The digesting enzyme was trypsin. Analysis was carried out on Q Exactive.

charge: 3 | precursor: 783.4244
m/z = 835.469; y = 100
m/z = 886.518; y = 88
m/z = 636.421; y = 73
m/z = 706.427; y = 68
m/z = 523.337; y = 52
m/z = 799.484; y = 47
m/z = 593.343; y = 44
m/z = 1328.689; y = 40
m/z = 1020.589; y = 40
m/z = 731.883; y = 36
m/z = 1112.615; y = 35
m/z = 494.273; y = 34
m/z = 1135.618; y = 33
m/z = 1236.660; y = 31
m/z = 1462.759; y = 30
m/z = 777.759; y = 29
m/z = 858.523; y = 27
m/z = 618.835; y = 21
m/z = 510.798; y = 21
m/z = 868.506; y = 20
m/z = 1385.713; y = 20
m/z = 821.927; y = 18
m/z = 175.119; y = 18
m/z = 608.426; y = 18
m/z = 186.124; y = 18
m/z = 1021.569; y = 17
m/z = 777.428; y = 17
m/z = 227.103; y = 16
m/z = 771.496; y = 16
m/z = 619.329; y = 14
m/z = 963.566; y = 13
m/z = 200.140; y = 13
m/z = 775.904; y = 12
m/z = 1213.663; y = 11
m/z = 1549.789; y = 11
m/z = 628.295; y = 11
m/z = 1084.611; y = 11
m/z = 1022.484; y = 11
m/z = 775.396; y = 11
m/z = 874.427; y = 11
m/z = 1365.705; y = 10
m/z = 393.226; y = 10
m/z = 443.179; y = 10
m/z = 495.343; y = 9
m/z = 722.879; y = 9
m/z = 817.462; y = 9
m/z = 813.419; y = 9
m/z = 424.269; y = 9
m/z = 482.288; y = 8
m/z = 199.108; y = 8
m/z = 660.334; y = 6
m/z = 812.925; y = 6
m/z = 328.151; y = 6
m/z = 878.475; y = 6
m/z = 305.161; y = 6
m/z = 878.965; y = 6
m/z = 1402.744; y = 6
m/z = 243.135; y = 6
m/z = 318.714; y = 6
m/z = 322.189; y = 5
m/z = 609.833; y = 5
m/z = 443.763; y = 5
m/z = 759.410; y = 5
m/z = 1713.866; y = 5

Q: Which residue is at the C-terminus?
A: It is arginine (R).

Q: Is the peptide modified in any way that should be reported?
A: No modification to report.

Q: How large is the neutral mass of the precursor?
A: 2347.251 Da, the result of (m/z minus 1.00728) times 3.

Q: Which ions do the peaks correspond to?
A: 175.119 -> y1 | 186.124 -> GK internal | 199.108 -> PE-28 internal | 227.103 -> PE internal | 243.135 -> EL internal | 305.161 -> y2-17 | 318.714 -> b6(2+) | 322.189 -> y2 | 328.151 -> PET internal | 393.226 -> y3 | 424.269 -> b4 | 443.179 -> PETD internal | 443.763 -> b8(2+) | 482.288 -> y8(2+) | 494.273 -> y4 | 495.343 -> a5 | 510.798 -> y9(2+) | 523.337 -> b5 | 593.343 -> y5 | 608.426 -> a6 | 609.833 -> y11-18(2+) | 618.835 -> y11(2+) | 628.295 -> PETDGK internal | 636.421 -> b6 | 706.427 -> y6 | 722.879 -> y13-18(2+) | 731.883 -> y13(2+) | 771.496 -> a7 | 775.396 -> y14(2+) | 775.904 -> y14(2+) isotope | 777.428 -> p-18(3+) | 777.759 -> p-17(3+) | 799.484 -> b7 | 812.925 -> b15-18(2+) | 813.419 -> b15-17(2+) | 817.462 -> y7-18 | 821.927 -> b15(2+) | 835.469 -> y7 | 858.523 -> a8 | 868.506 -> b8-18 | 878.475 -> b16(2+) | 886.518 -> b8 | 963.566 -> y8 | 1020.589 -> y9 | 1112.615 -> b10 | 1135.618 -> y10 | 1213.663 -> b11 | 1236.660 -> y11 | 1328.689 -> b12 | 1365.705 -> y12 | 1385.713 -> b13 | 1462.759 -> y13 | 1549.789 -> y14

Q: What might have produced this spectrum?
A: RGPLVIYSPETDGKELVTAFR
Match probability: 0.99

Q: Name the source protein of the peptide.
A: Large ribosomal subunit protein uL4 C-terminal domain-containing protein (MDCFG202_LOCUS206396, A0A9N8NJJ1, Gibberella zeae), residues 1289 to 1309; number of other genes with the same peptide: 1.